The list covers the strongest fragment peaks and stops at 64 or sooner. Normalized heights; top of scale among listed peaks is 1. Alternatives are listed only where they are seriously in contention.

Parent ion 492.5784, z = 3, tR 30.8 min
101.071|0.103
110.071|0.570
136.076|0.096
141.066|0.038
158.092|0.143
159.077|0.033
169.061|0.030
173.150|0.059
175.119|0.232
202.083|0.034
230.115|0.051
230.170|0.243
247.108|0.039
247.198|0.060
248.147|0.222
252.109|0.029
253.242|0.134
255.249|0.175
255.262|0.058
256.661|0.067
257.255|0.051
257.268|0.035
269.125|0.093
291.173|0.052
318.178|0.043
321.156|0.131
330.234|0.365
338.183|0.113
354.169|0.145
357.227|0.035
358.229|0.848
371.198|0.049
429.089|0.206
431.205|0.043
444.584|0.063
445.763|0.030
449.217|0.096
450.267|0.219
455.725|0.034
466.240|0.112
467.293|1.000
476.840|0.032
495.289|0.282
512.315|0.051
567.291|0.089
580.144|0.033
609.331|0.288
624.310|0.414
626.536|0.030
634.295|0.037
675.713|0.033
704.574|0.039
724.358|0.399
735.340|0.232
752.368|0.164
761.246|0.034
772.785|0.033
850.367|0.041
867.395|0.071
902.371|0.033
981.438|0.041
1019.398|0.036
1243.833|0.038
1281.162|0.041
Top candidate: [+229.1629]-QHNDQGTQYR
Confidence in the match: 99%
Mods: a TMT 6/10/11-plex tag on the N-terminus
Chemical formula: C58[13C]4H95N20[15N]O21
Precursor mass error: +1.2 ppm
Bonds covered: 9 of 9
Protein: Mitochondrial peptide methionine sulfoxide reductase (A0A3Q2FXK9)
Protein's organism: Cyprinodon variegatus
Neutral mass: 1474.713 Da
Order not fixed by the main ion series: none
Fragment annotation: 175.12: y1, 338.18: y2, 466.24: y3, 567.29: y4, 624.31: y5, 752.37: y6, 867.40: y7, 981.44: y8, 358.23: b1, 495.29: b2, 248.15: b2^2, 609.33: b3, 724.36: b4, 158.09: y1-17, 321.16: y2-17, 449.22: y3-17, 735.34: y6-17, 850.37: y7-17, 354.17: b4-17^2, 330.23: a1, 467.29: a2, 141.07: internal GT-18, 159.08: internal GT, 230.12: internal TQ, 252.11: internal HN, 101.07: immonium Q, 110.07: immonium H, 136.08: immonium Y, 230.17: whole tag

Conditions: The sample was sourced from Cyprinodon variegatus. Recorded for this sample: run type: fraction series; material: liver; sex: male; TMT mix: 5 ethinyl estradiol 100 ng/L pools and 5 solvent control (DMSO) pools; time: 7 days exposure. The protein sample was treated with trypsin for digestion. The data come from LTQ Orbitrap Elite.